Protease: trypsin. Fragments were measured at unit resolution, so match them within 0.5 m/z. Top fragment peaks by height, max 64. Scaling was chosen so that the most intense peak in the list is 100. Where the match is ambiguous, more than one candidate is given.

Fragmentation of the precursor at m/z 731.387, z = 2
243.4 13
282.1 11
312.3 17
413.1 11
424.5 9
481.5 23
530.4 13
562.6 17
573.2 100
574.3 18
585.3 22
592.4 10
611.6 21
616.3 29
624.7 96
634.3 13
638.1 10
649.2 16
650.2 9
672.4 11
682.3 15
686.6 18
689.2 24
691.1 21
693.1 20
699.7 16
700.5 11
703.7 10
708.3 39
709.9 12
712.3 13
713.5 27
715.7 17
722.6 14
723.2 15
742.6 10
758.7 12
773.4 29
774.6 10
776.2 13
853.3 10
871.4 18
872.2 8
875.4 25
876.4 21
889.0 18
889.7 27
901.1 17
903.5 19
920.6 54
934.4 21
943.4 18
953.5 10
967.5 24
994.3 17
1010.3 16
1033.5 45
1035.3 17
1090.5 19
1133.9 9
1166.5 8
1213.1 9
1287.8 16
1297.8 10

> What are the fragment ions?
312.3 b3-H2O; 573.2 y5; 574.3 y5 M+1; 689.2 b6; 722.6 prec-H2O++; 773.4 y7; 774.6 y7 M+1; 871.4 b8-H2O; 889.7 b8; 920.6 y8; 1033.5 y9; 1287.8 b12

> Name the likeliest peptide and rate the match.
IESVLM[+15.9949]SLPETAR [0.99]

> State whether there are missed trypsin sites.
No missed sites.